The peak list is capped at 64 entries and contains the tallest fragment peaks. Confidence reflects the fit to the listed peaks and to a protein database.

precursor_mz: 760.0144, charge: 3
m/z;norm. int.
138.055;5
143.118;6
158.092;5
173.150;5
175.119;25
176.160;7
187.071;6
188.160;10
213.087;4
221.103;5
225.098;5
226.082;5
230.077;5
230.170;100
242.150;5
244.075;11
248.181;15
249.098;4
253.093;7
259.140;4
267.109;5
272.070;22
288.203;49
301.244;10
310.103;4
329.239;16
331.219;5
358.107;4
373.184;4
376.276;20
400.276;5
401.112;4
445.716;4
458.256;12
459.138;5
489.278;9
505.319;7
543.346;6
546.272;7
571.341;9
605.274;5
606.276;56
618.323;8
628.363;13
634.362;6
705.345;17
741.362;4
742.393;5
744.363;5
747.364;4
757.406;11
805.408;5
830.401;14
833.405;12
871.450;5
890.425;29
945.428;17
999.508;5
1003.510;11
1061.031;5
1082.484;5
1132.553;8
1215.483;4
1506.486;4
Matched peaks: 175.119 y1 +R | 489.278 y4 +VNT | 618.323 y5 +E | 747.364 y6 +E | 331.219 b1 +(+229.16)-T | 606.276 b3 +C(+57.02)D | 705.345 b4 +V | 833.405 b5 +Q | 890.425 b6 +G | 1003.510 b7 +L | 1132.553 b8 +E | 158.092 y1-NH3 | 259.140 y2-NH3 | 373.184 y3-NH3 | 830.401 y7-CH4SO | 945.428 y8-CH4SO | 1082.484 y9-CH4SO | 805.408 a5 | 230.170 cleaved tag
Putative peptide: (+229.16)-TC(+57.02)DVQGLEHDM(+15.99)EEVNTR, near certain, 99%
Modifications: a TMT 6/10/11-plex tag on the N-terminus, carbamidomethylation on C2 and oxidation on M11; Calculated mass: 2277.0205 Da; Matched intensity: 48%; Bonds covered: 11 of 16; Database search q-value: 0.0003; Protein's organism: Rattus norvegicus; Measured neutral mass: 2277.021 Da; Order not fixed by the main ion series: C2-D3, H9-M11, V14-T16

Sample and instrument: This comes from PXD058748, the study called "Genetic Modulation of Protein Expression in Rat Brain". Origin (species): Rattus norvegicus. The sample: material: whole brain. Digestion protease: trypsin. How were the spectra acquired? On Orbitrap Fusion, using HCD.